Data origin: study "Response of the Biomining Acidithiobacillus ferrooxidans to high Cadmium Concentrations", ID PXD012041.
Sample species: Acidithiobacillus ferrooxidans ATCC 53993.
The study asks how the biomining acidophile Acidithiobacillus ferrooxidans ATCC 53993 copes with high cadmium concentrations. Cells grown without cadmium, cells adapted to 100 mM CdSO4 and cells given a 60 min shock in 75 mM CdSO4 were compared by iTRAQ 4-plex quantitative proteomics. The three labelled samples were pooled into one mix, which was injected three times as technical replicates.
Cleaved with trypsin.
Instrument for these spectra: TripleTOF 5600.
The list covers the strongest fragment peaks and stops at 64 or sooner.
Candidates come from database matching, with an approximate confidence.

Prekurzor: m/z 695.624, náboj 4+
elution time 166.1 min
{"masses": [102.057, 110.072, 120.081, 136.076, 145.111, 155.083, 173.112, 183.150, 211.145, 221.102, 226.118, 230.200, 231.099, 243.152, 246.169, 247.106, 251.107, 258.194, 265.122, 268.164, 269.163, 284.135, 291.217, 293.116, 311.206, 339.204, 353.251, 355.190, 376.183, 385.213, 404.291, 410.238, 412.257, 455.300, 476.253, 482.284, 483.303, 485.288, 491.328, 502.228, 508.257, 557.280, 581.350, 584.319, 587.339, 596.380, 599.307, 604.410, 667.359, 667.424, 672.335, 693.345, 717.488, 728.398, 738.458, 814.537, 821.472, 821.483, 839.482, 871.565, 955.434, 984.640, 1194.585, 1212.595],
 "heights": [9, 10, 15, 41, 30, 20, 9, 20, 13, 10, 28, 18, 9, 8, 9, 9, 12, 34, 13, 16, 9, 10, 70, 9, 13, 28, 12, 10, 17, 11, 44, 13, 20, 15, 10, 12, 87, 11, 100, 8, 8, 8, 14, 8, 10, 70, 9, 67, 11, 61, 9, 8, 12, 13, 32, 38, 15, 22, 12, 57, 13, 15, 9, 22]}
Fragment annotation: y1 +K(itraq4) at 291.22 | y2 +L at 404.29 | y3 +S at 491.33 | y3 2+ at 246.17 | y4 +I at 604.41 | y5 +I at 717.49 | y6 +P at 814.54 | y7 +G at 871.57 | y8 +L at 984.64 | b1 +(itraq4)-I at 258.19 | b3 +PG at 412.26 | b4 +A at 483.30 | b5 +I at 596.38 | b6 +A at 667.42 | b7 +A at 738.46 | b11 at 1212.60 | b8-H2O at 821.48 | b11-H2O at 1194.59 | a1 at 230.20 | internal PGA at 226.12 | internal LGP at 268.16 | internal PGAIA at 410.24 | Imm-Y at 136.08
Sequences that fit:
* (itraq4)-IPGAIAATEEDYGAEYLGPIISLK(itraq4) - 99%
Chemical formula: C122[13C]6H203N27[15N]2O39 | Bonds covered: 15 of 23 | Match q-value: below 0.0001 | Protein match: Gamma-glutamyl phosphate reductase (proA, A0A2W1KJN2) | Protein's organism: Acidithiobacillus ferrooxidans | Measured neutral mass: 2778.467 Da | Order not fixed by the main ion series: P2-G3, T8-D11, Y12-Y16